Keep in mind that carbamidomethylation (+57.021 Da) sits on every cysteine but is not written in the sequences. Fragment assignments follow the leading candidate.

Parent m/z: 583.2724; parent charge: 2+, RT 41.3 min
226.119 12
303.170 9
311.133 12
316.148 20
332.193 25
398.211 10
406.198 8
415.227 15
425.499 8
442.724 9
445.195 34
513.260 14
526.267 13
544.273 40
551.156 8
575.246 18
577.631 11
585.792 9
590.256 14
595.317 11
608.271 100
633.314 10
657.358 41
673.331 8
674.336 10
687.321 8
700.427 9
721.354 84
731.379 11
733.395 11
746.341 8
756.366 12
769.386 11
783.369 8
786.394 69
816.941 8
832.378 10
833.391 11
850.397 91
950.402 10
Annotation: 332.19: y4, 608.27: y6, 721.35: y7, 850.40: y8, 316.15: b3, 445.20: b4, 687.32: b6, 544.27: y6-CH4SO, 590.26: y6-H2O, 657.36: y7-CH4SO, 832.38: y8-H2O
Proposed peptides:
#1 SDIEIEM[+15.9949]AGGK | 99%
Modified residues: oxidation on M7; Molecular formula: C47H80N12O20S; Protein match: High-affinity gluconate transporter ght3 (ght3, Q92339); Organism: Schizosaccharomyces pombe; Order not shown by the fragments: S1-I3, A8-K11

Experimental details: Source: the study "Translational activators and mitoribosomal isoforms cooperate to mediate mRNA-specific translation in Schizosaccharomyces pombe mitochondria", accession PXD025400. Organism: Schizosaccharomyces pombe 927. The protease here was trypsin. The instrument in this experiment was timsTOF Pro.